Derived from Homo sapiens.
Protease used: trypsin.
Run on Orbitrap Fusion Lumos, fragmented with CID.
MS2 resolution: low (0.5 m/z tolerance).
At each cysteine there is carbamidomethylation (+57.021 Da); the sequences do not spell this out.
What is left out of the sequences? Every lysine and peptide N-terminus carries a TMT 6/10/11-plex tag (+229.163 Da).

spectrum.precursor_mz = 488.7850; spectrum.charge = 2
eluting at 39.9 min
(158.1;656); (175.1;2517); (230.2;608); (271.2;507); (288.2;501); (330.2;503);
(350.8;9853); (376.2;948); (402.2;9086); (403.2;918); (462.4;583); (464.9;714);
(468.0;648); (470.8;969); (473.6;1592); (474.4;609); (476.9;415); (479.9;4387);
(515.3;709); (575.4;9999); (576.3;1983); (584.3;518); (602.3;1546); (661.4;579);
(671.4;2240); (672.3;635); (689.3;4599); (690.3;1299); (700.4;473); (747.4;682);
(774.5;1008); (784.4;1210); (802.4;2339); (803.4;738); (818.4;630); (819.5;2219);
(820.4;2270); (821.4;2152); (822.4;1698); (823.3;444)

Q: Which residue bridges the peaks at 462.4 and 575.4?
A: Delta = 113.0; match: leucine or isoleucine (L/I) (residue mass 113.1).

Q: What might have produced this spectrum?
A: GDLSSIR
Conf.: secure
Runners-up: none in contention

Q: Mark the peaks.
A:
ion	m/z
y1	175.1
y2	288.2
y4	462.4
y5	575.4
y6	690.3
b2	402.2
b3	515.3
b4	602.3
b5	689.3
b6	802.4
y1-17	158.1
y2-17	271.2
b4-18	584.3
b5-18	671.4
b6-18	784.4
a5	661.4
a6	774.5
precursor-18(2+)	479.9
b2 M+1	403.2
y5 M+1	576.3
b6 M+1	803.4

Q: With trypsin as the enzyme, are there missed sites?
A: Zero.